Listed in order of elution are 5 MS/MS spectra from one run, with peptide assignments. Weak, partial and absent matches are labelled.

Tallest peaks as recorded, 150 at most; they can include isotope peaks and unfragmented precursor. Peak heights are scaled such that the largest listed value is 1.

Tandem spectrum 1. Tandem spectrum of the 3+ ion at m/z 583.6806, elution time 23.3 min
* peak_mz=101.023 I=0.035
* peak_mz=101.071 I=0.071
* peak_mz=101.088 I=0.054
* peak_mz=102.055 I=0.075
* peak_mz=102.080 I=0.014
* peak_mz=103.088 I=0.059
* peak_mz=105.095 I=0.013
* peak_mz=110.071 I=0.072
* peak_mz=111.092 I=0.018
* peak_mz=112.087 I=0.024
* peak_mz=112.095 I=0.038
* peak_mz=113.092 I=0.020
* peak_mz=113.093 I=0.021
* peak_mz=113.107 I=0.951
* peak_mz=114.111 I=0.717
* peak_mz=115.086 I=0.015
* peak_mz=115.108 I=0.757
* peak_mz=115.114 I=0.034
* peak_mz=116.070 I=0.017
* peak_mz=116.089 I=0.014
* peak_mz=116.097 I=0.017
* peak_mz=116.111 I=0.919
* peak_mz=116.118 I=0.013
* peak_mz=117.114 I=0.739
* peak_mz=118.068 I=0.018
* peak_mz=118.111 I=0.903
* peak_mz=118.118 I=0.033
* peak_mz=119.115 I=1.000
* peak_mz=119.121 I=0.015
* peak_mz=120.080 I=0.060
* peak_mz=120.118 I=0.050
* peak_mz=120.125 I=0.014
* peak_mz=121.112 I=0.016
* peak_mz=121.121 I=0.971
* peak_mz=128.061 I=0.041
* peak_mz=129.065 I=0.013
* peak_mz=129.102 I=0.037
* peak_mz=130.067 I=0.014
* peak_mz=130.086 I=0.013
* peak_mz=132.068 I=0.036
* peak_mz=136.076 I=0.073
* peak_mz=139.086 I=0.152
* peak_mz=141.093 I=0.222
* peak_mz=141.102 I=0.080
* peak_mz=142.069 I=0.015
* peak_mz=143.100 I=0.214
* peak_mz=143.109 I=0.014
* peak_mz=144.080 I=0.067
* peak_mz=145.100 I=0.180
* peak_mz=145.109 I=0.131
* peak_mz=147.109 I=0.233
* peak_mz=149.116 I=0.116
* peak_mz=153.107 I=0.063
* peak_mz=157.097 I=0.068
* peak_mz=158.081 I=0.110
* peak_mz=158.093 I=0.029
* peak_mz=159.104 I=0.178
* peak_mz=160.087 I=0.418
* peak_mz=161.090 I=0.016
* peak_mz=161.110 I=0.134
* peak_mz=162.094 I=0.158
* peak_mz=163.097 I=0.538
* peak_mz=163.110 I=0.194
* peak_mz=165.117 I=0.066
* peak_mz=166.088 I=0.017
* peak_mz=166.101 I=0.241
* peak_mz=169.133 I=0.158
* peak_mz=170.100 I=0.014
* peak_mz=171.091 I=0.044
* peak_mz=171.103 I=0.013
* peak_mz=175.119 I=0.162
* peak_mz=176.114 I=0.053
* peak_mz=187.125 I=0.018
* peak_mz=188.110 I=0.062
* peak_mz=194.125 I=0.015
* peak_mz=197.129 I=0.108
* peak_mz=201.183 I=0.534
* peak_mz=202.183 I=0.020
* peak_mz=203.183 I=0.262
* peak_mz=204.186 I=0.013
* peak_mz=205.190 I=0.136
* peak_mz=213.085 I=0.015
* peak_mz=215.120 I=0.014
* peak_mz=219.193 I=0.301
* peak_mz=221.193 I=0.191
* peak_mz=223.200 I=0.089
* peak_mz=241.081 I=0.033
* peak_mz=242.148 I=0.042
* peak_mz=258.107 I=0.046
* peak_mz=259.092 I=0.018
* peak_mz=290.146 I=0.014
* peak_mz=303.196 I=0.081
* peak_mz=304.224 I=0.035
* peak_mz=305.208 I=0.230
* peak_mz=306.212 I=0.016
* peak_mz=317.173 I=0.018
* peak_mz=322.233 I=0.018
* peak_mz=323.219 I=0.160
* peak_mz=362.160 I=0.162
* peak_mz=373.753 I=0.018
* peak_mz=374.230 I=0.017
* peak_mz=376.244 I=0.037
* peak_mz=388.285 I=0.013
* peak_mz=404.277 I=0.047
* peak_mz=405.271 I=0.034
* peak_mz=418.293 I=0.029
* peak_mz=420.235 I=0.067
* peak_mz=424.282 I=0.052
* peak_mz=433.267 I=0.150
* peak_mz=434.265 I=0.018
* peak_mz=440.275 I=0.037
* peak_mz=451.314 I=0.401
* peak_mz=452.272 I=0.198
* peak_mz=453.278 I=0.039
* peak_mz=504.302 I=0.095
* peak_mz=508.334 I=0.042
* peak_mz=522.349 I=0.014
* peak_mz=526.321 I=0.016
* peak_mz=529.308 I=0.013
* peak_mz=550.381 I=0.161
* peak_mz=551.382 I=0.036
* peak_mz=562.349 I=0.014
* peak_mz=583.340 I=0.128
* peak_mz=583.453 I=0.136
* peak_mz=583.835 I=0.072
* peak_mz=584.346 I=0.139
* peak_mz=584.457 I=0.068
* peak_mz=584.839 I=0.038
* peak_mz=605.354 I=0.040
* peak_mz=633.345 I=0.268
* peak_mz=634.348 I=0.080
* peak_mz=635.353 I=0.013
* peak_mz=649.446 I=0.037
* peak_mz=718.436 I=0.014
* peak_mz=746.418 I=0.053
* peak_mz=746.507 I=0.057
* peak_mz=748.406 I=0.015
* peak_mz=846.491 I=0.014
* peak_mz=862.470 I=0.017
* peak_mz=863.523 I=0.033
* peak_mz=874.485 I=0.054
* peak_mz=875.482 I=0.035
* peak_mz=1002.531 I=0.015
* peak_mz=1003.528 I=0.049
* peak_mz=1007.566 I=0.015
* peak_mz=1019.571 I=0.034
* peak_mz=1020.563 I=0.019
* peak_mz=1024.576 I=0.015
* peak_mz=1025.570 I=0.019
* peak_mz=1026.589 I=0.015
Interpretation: (+304.21)-QAQ(+0.98)IQEPVVK(+304.21)
Certainty: 0.90
Matched intensity: 51% | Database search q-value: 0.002 | Organism: Microcystis aeruginosa
What each peak is: imm. Q at 101.071; imm. E at 102.055; reporter ion at 113.107; reporter ion at 114.111; reporter ion at 115.108; reporter ion at 115.114; reporter ion at 116.111; reporter ion at 116.118; reporter ion at 117.114; reporter ion at 118.111; reporter ion at 118.118; reporter ion at 119.115; reporter ion at 119.121; reporter ion at 120.118; reporter ion at 121.112; reporter ion at 121.121; cleaved tag at 305.208; cleaved tag 13C at 306.212; y4++ at 373.753; a1+ at 405.271; b1+ at 433.267; y1+ at 451.314; b2+ at 504.302; y2+ at 550.381; y2+ 13C at 551.382; a3+ at 605.354; b3+ at 633.345; b3+ 13C at 634.348; b3+ 13C2 at 635.353; y3+ at 649.446; y4+ at 746.507; a5+ at 846.491; b5+ at 874.485; b5+ 13C at 875.482; b6+ at 1003.528

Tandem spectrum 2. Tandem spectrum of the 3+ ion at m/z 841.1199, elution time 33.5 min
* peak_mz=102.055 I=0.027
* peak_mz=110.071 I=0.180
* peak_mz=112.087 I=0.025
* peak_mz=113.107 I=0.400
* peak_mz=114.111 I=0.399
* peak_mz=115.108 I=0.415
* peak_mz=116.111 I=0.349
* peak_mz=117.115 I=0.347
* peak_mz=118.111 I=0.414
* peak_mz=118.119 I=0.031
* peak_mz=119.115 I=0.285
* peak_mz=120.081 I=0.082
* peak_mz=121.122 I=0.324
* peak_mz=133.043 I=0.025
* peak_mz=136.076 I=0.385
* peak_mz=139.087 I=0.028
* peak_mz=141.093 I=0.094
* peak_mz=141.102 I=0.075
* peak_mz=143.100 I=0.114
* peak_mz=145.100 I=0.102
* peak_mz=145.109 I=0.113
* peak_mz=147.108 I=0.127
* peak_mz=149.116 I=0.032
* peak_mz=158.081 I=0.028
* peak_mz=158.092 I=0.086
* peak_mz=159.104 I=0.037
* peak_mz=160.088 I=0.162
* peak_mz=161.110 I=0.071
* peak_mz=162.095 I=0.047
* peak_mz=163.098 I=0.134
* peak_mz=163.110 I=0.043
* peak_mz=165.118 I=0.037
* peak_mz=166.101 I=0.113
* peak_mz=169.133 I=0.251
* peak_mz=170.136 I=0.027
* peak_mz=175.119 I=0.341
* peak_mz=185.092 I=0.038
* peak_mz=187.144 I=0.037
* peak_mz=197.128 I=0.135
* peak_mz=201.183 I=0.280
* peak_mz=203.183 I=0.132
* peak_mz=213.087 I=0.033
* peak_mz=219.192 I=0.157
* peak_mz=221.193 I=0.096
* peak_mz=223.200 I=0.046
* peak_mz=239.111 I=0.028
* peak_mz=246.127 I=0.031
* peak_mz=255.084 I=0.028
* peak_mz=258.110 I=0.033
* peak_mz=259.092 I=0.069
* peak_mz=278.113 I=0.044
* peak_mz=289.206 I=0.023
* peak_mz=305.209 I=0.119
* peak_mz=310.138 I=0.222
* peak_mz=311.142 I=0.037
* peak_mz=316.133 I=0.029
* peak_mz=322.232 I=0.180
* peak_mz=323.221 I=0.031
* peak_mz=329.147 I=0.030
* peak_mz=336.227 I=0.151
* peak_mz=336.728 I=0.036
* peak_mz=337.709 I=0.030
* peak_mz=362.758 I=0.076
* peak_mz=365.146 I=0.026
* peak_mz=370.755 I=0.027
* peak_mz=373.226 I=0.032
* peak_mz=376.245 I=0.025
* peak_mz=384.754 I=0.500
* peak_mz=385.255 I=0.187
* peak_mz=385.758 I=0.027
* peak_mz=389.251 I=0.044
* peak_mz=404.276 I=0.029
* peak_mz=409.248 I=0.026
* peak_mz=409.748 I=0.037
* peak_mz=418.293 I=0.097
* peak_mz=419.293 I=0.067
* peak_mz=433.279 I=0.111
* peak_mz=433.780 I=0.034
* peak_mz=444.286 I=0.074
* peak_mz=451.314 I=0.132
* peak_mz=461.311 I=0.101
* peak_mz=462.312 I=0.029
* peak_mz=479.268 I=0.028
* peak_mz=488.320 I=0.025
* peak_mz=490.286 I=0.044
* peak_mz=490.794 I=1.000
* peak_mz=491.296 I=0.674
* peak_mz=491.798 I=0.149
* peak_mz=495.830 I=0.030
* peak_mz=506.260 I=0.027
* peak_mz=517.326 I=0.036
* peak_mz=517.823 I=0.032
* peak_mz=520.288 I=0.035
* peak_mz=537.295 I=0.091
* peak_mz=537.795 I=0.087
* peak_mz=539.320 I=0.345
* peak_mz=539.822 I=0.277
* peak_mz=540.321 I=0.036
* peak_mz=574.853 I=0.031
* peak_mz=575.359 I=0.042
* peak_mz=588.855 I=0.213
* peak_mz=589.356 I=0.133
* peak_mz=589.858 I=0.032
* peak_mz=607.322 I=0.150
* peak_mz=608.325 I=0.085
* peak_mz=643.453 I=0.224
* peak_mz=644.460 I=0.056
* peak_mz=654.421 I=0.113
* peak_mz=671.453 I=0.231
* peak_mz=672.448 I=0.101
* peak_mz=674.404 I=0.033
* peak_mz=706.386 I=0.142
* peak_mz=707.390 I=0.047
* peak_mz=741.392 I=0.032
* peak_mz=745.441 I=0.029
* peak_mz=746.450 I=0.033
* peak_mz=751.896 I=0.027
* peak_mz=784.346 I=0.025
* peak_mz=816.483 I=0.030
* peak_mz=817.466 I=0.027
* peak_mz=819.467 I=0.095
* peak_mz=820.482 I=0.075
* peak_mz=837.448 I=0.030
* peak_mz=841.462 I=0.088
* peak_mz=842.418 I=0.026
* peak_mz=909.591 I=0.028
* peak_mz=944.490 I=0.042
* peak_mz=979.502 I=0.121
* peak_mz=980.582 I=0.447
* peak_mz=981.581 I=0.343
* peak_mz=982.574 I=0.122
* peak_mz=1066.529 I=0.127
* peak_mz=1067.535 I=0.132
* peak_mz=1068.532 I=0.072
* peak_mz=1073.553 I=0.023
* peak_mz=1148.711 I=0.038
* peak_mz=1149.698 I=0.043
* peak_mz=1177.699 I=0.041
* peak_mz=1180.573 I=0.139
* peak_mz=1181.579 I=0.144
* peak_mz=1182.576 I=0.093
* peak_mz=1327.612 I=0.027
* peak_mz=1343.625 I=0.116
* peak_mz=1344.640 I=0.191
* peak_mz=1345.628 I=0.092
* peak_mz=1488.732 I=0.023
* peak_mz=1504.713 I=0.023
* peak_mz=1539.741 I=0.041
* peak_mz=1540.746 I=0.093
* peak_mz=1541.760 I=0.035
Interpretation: (+304.21)-RPIPPDPVYNSC(+57.02)LVSMTIR picked at isotope +2
Certainty: 0.95
Matched intensity: 71% | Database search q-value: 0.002 | Organism: Microcystis aeruginosa
What each peak is: imm. R-NH3 at 112.087; reporter ion at 113.107; reporter ion at 114.111; reporter ion at 115.108; reporter ion at 116.111; reporter ion at 117.115; reporter ion at 118.111; reporter ion at 118.119; reporter ion at 119.115; reporter ion at 121.122; imm. C(cam) at 133.043; imm. Y at 136.076; y1-NH3+ at 158.092; int PV-CO at 169.133; int PV-CO 13C at 170.136; y1+ at 175.119; int PD-CO at 185.092; int PV at 197.128; int PD at 213.087; int YN at 278.113; cleaved tag at 305.209; int PPD at 310.138; int PPD 13C at 311.142; b3++ at 336.227; b3++ 13C at 336.728; int YNS at 365.146; b4-NH3++ at 376.245; b4++ at 384.754; b4++ 13C at 385.255; b4++ 13C2 at 385.758; y3+ at 389.251; b5++ at 433.279; b5++ 13C at 433.780; b1+ at 461.311; b1+ 13C at 462.312; b6++ at 490.794; b6++ 13C at 491.296; b6++ 13C2 at 491.798; int PPDPV at 506.260; y4+ at 520.288; b7++ at 539.320; b7++ 13C at 539.822; b7++ 13C2 at 540.321; b8++ at 588.855; b8++ 13C at 589.356; b8++ 13C2 at 589.858; y5+ at 607.322; y5+ 13C at 608.325; a3+ at 643.453; a3+ 13C at 644.460; b3-NH3+ at 654.421; b3+ at 671.453; y6+ at 706.386; y6+ 13C at 707.390; y7+ at 819.467; y8+ at 979.502; b6+ at 980.582; b6+ 13C at 981.581; y9+ at 1066.529; y9+ 13C at 1067.535; y9+ 13C2 at 1068.532; y10+ at 1180.573; y10+ 13C at 1181.579; y10+ 13C2 at 1182.576; y11+ at 1343.625; y11+ 13C at 1344.640; y13+ at 1539.741; y13+ 13C at 1540.746; y13+ 13C2 at 1541.760

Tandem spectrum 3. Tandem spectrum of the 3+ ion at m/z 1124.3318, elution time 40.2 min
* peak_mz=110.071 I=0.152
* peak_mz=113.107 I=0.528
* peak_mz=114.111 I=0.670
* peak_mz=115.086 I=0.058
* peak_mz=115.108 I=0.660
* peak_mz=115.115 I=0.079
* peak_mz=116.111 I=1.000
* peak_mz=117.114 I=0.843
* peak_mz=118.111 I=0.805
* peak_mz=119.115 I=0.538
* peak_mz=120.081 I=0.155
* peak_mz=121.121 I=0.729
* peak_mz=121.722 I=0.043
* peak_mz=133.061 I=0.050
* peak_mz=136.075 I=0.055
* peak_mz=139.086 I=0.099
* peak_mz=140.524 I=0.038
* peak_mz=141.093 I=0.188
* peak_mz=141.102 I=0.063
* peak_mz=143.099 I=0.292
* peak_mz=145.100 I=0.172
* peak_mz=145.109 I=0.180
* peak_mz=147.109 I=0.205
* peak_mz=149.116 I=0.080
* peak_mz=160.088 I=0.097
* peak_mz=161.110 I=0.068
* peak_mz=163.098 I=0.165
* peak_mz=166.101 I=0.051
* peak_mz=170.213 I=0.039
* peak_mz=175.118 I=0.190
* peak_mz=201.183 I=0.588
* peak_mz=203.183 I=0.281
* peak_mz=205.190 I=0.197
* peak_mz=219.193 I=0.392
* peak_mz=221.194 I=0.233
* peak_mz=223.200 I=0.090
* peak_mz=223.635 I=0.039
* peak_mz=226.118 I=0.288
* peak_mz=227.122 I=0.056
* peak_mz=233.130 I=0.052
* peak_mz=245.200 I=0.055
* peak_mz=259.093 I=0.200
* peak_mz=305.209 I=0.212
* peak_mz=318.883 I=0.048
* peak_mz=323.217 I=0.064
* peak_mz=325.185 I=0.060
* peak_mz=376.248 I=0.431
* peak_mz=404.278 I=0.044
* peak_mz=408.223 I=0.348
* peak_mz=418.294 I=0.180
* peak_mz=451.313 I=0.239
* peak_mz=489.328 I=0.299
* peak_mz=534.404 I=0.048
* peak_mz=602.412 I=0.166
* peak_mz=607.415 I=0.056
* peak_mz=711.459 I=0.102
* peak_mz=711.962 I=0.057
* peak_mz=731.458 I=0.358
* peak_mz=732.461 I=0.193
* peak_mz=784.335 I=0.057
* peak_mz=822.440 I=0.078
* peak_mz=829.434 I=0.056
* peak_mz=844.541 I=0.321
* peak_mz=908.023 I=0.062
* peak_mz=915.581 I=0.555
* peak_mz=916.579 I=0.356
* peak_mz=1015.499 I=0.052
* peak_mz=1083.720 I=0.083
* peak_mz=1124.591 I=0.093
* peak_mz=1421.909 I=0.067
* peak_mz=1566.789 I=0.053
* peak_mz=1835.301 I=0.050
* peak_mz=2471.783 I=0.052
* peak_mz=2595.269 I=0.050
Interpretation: (+304.21)-ALLEIAPQVTFVC(+57.02)SNPGAISLK(+304.21)K(+304.21) picked at isotope +2
Certainty: 0.85
Matched intensity: 62% | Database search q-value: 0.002 | Organism: Microcystis aeruginosa
What each peak is: reporter ion at 113.107; reporter ion at 114.111; reporter ion at 115.108; reporter ion at 115.115; reporter ion at 116.111; reporter ion at 117.114; reporter ion at 118.111; reporter ion at 119.115; reporter ion at 121.121; int PGA at 226.118; int PGA 13C at 227.122; cleaved tag at 305.209; int PQV at 325.185; b1+ at 376.248; y1+ at 451.313; b2+ at 489.328; b3+ at 602.412; y8++ at 711.459; y8++ 13C at 711.962; b4+ at 731.458; b4+ 13C at 732.461; b5+ at 844.541; b6+ at 915.581; b6+ 13C at 916.579; y4+ at 1083.720; y8+ at 1421.909

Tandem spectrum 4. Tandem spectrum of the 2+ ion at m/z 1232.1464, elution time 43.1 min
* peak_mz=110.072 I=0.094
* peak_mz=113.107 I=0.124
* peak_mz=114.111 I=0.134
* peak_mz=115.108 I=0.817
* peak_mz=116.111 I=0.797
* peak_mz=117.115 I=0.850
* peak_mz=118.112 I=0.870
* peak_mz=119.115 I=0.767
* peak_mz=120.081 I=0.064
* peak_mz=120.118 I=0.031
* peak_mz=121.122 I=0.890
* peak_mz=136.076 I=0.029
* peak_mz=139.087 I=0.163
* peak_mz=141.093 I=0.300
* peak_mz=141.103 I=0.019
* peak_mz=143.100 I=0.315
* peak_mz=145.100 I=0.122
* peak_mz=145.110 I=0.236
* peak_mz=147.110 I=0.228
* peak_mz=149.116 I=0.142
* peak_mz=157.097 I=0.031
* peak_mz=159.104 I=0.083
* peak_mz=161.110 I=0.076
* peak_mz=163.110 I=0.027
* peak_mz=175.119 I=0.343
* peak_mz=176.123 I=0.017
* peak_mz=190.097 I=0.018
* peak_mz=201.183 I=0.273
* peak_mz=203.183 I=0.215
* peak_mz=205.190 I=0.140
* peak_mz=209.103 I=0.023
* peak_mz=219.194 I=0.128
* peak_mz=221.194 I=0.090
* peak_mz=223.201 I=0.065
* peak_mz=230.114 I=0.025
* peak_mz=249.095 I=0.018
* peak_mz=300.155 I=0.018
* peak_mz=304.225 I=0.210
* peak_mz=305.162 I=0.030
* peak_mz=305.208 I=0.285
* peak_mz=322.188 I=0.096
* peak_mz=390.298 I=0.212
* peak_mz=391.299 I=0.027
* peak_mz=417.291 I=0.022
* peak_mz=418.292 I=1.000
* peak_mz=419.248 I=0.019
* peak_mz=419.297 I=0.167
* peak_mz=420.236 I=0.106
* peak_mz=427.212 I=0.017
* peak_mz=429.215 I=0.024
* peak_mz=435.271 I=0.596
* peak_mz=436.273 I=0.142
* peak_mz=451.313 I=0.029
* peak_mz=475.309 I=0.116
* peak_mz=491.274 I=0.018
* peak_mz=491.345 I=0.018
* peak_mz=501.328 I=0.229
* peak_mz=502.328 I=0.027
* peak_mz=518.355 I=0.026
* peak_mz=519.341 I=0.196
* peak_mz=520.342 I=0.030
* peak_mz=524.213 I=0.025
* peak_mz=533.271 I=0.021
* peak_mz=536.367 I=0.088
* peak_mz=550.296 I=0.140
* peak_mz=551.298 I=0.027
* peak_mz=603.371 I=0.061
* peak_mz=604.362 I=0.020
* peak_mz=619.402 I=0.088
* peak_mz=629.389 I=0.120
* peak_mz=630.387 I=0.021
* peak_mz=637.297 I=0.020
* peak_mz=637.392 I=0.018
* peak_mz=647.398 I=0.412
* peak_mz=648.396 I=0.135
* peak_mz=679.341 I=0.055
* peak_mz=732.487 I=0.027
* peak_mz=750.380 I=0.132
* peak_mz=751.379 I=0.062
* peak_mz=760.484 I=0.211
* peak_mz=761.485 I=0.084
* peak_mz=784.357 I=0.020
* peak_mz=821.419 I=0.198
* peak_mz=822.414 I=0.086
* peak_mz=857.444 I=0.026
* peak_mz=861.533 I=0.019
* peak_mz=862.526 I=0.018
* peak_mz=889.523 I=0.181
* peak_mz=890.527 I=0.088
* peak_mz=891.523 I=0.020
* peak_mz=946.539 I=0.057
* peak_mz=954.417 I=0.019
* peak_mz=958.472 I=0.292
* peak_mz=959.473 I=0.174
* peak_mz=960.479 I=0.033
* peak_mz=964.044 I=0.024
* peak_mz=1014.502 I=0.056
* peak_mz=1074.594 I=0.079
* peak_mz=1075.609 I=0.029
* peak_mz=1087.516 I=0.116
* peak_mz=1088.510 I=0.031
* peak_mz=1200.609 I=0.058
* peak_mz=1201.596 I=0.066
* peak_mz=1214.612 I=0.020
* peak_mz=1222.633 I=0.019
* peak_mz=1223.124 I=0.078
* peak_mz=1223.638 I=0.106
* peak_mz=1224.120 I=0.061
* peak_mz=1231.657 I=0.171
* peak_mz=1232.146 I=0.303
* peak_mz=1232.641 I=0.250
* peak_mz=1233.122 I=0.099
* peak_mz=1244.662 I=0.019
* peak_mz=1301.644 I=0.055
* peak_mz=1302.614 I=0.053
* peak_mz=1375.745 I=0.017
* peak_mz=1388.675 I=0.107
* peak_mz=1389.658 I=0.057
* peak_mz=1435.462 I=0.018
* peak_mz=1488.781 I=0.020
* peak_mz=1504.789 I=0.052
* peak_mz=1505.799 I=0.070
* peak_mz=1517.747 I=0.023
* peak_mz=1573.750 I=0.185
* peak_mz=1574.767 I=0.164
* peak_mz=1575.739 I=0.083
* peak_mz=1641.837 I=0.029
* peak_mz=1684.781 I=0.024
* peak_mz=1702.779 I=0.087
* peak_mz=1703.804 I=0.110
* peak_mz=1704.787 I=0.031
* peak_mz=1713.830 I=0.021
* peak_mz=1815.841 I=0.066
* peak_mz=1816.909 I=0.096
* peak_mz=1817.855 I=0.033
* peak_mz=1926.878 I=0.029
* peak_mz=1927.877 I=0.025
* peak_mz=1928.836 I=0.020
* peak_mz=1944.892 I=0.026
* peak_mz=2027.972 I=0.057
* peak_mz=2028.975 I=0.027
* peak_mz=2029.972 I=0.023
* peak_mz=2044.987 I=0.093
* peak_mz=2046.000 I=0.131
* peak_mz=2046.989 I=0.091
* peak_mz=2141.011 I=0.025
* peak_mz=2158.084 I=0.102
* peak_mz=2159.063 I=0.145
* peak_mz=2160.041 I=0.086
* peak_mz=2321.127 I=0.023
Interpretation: (+304.21)-LTQLEGQSTLEHAAEDIFR picked at isotope +1
Certainty: 0.99
Matched intensity: 67% | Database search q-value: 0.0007 | Organism: Microcystis aeruginosa
What each peak is: imm. H at 110.072; reporter ion at 113.107; reporter ion at 114.111; reporter ion at 115.108; reporter ion at 116.111; reporter ion at 117.115; reporter ion at 118.112; reporter ion at 119.115; reporter ion at 120.118; reporter ion at 121.122; y1+ at 175.119; y1+ 13C at 176.123; int HA at 209.103; int TQ at 230.114; int LEG at 300.155; y2-NH3+ at 305.162; y2+ at 322.188; a1+ at 390.298; a1+ 13C at 391.299; b1+ at 418.292; b1+ 13C at 419.297; y3+ at 435.271; y3+ 13C at 436.273; a2+ at 491.345; b2-H2O+ at 501.328; b2-H2O+ 13C at 502.328; b2+ at 519.341; b2+ 13C at 520.342; y4-NH3+ at 533.271; y4+ at 550.296; y4+ 13C at 551.298; a3+ at 619.402; b3-H2O+ at 629.389; b3-H2O+ 13C at 630.387; b3+ at 647.398; b3+ 13C at 648.396; y5+ at 679.341; a4+ at 732.487; y6+ at 750.380; y6+ 13C at 751.379; b4+ at 760.484; b4+ 13C at 761.485; y7+ at 821.419; a5+ at 861.533; b5+ at 889.523; b5+ 13C at 890.527; b5+ 13C2 at 891.523; b6+ at 946.539; y8+ at 958.472; y8+ 13C at 959.473; y8+ 13C2 at 960.479; b16++ at 1014.502; b7+ at 1074.594; y9+ at 1087.516; y9+ 13C at 1088.510; y10+ at 1200.609; precursor-H2O++ at 1222.633; precursor-NH3++ at 1223.124; b9-H2O+ at 1244.662; y11+ at 1301.644; b10+ at 1375.745; y12+ at 1388.675; b11+ at 1504.789; b11+ 13C at 1505.799; y14+ at 1573.750; b12+ at 1641.837; y15-H2O+ at 1684.781; y15+ at 1702.779; y17-NH3+ at 1926.878; y17-NH3+ 13C at 1927.877; y18-NH3+ at 2027.972; y18-NH3+ 13C at 2028.975; y18-NH3+ 13C2 at 2029.972; y18+ at 2044.987; y18+ 13C at 2046.000; y18+ 13C2 at 2046.989

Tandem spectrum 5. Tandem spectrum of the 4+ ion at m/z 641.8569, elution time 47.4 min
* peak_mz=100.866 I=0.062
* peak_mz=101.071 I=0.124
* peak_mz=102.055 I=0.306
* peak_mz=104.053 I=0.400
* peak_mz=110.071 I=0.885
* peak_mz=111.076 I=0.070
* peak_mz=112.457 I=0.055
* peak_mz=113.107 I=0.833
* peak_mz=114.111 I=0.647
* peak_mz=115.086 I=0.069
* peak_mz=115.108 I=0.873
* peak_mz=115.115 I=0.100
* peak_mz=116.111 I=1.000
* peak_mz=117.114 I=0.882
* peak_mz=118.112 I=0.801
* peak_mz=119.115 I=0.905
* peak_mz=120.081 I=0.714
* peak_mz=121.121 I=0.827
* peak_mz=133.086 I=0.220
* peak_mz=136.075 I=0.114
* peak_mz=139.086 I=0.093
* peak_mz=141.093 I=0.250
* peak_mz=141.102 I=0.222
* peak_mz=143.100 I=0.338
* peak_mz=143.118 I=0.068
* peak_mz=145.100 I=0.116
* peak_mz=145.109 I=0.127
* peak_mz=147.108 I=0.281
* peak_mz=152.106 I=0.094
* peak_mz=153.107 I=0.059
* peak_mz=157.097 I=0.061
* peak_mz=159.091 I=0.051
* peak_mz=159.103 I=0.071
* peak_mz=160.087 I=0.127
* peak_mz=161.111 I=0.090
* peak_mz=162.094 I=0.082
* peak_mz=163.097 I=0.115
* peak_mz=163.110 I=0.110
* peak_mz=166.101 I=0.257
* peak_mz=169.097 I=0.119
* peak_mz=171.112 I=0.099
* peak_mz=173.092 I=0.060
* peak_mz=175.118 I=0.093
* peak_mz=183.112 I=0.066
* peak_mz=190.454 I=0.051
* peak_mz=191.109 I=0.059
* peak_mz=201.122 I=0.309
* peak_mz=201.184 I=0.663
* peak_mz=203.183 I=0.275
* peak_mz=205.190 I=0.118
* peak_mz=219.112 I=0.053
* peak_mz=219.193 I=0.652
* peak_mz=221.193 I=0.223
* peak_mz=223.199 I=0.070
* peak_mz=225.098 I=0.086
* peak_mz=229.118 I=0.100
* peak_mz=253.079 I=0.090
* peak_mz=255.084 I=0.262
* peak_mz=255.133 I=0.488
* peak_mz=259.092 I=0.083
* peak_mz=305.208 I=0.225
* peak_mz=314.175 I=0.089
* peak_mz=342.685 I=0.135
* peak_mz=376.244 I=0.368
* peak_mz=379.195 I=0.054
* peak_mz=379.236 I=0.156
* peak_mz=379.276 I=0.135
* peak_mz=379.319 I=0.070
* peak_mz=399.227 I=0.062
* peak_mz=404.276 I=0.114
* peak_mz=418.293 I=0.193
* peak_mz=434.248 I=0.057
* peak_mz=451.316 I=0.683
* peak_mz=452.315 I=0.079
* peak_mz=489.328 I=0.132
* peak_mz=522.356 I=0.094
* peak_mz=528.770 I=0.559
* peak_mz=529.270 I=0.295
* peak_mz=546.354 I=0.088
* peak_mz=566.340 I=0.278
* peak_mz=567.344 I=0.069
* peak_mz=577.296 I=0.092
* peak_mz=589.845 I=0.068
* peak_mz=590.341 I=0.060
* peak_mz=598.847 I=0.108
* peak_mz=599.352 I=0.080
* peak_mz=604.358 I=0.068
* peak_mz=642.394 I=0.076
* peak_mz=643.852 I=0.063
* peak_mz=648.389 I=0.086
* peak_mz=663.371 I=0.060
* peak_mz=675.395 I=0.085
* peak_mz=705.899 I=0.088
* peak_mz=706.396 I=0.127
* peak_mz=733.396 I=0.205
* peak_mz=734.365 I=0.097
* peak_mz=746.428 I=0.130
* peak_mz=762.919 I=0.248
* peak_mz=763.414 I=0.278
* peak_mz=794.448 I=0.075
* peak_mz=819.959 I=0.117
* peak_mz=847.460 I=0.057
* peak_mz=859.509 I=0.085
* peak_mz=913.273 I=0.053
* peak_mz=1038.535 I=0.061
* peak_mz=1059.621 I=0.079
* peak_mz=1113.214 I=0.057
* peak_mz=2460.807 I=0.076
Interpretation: (+304.21)-ALGEALISHVN(+0.98)NLMDLDK(+304.21) picked at isotope +2
Certainty: 0.60
Not ruled out: (+304.21)-ALGEALISHVNN(+0.98)LMDLDK(+304.21) picked at isotope +2 (0.25)
Organism: Microcystis aeruginosa
What each peak is (top candidate): imm. E at 102.055; imm. M at 104.053; imm. H at 110.071; imm. H 13C at 111.076; reporter ion at 113.107; reporter ion at 114.111; reporter ion at 115.108; reporter ion at 115.115; reporter ion at 116.111; reporter ion at 117.114; reporter ion at 118.112; reporter ion at 119.115; reporter ion at 121.121; cleaved tag at 305.208; b1+ at 376.244; y1+ at 451.316; y1+ 13C at 452.315; b2+ at 489.328; b3+ at 546.354; y2+ at 566.340; y2+ 13C at 567.344; b9-H2O++ at 589.845; b9-H2O++ 13C at 590.341; b9++ at 598.847; b9++ 13C at 599.352; b10++ at 648.389; b4+ at 675.395; b11++ at 705.899; b11++ 13C at 706.396; b5+ at 746.428; b12++ at 762.919; b12++ 13C at 763.414; y4+ at 794.448; b6+ at 859.509; b8+ at 1059.621

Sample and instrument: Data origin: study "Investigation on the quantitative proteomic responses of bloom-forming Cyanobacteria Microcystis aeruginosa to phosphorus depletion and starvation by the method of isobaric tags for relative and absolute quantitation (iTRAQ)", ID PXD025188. Origin (species): Microcystis aeruginosa. The study asks how phosphorus limitation changes the proteome of the bloom-forming cyanobacterium Microcystis aeruginosa FACHB-905 and its microcystin production. Cultures were grown for 7 days at 5.4, 0.054 or 0 mg/L phosphorus, and biological replicates were combined in one 8-plex iTRAQ experiment. The runs are the 15 SCX fractions of that single labelled mixture. The sample: strain: FACHB-905; material: cells; medium: BG-11 with varied phosphorus; time: 7 days; mixed conditions: phosphorus 5.4 mg/L (2 replicates), 0.054 mg/L (3 replicates), 0 mg/L (3 replicates); fraction: SCX fraction 10. The peptides come from proteins digested with trypsin. Acquisition details: instrument Q Exactive HF, fragmentation HCD.